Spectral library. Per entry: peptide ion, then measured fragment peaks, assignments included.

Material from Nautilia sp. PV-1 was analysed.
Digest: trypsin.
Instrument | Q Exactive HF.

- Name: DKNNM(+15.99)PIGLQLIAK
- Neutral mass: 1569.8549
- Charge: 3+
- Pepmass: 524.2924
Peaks
101.071	9 Imm-Q
102.055	3
110.072	7
115.087	3
120.081	10
129.102	26 y1-H2O
130.086	11 y1-NH3
136.076	13
143.118	14 int IG-CO
147.113	17 y1
171.112	4 int IG
175.119	3
183.149	73
187.071	3
197.129	7
199.180	3
200.139	7 y2-H2O
209.092	3
214.355	29
218.150	26 y2
226.118	11 b2-H2O
242.150	11 int LQ
244.129	7 b2
264.132	13
269.616	3
278.130	8
299.171	47 int GLQ
301.616	4 b5-NH3(2+)
303.349	6
310.128	34 b5(2+)
326.654	3
331.234	16 y3
338.207	4
355.233	7 int LQL
360.688	3
369.201	7
376.127	4 int NNM(+15.99)
384.260	4
395.229	3
401.200	10
412.255	44 int IGLQ
444.316	14 y4
455.187	14 b4-NH3
472.214	29 b4
476.811	3 y9(2+)
480.318	3
497.345	3
515.191	8
532.215	6
538.226	20
555.251	42 b5-CH4SO
555.354	10 y5-NH3
572.376	11 y5
596.376	4
602.224	15 b5-NH3
619.249	51 b5
632.371	3
685.459	8 y6
687.321	15
716.304	4 b6
742.480	100 y7
855.559	9 y8
952.617	10 y9
987.545	4
How sure: high

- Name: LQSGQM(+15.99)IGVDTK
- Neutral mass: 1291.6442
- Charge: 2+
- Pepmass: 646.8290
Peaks
129.102	10 y1-H2O
131.118	67
175.119	13
214.452	19
214.465	98
225.123	33 b2-NH3
242.150	57 b2
248.160	34 y2
363.188	25 y3
420.152	11 int SGQM(+15.99)
494.638	10
519.277	45 y5
531.183	9
632.360	10 y6
779.396	13 y7
964.479	13 y9
987.511	63 y10-CH4SO
1051.509	100 y10
1109.193	9
How sure: high

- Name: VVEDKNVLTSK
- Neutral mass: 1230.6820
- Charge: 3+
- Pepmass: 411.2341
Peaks
102.055	4 Imm-E
119.049	4
120.081	5
129.102	75 y1-H2O
130.086	28 y1-NH3
136.075	100
147.113	45 y1
171.149	75 a2
173.128	8
175.119	12
183.113	5
185.164	23 int VL-CO
199.143	15 b2
201.123	15 int VE-CO
203.102	12
213.159	4 int VL
214.119	7 int NV
214.641	6
214.654	30
216.134	10 y2-H2O
226.118	9
229.118	12 int VE
231.097	4
234.144	40 y2
244.129	5 int DK
249.160	4
260.196	13
265.117	21
265.135	4
271.139	5
293.112	8
335.191	34 y3
337.150	4
357.224	4
395.246	8 y7(2+)
428.853	4
448.275	28 y4
452.758	9 y8(2+)
469.203	4
470.711	4
471.759	13
503.757	11
504.214	4
508.273	29 y9-H2O(2+)
513.220	5
517.280	11 y9(2+)
520.266	12
526.227	8
528.780	23
530.328	18
535.232	5
540.280	4
547.343	14 y5
558.290	4
560.776	8
566.814	15 y10(2+)
568.269	5
586.285	5
589.328	5
643.377	4 y6-H2O
659.373	17
661.385	24 y6
789.438	18
904.505	13 y8
How sure: high

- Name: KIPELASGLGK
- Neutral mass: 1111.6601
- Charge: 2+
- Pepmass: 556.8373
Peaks
101.108	1 a1
110.072	7
115.134	1
129.103	100 y1-H2O
130.086	2 y1-NH3
136.076	5
147.113	6 y1
156.077	7
186.124	2 y2-H2O
197.165	12
199.109	9 int PE-CO
204.135	8 y2
214.191	2 a2
216.099	2 int ASG
224.176	5 b2-H2O
227.103	16 int PE
242.186	11 b2
269.186	2
303.112	5
340.187	6 int IPE
374.240	6 y4
411.224	4 int PELA
427.241	2 y9-H2O(2+)
436.248	40 y9(2+)
461.272	13 y5
466.227	2
532.309	14 y6
537.266	3
640.368	5
645.393	19 y7
668.357	2
707.026	1
774.437	13 y8
853.478	3 y9-H2O
871.489	83 y9
984.570	2 y10
999.450	3
How sure: high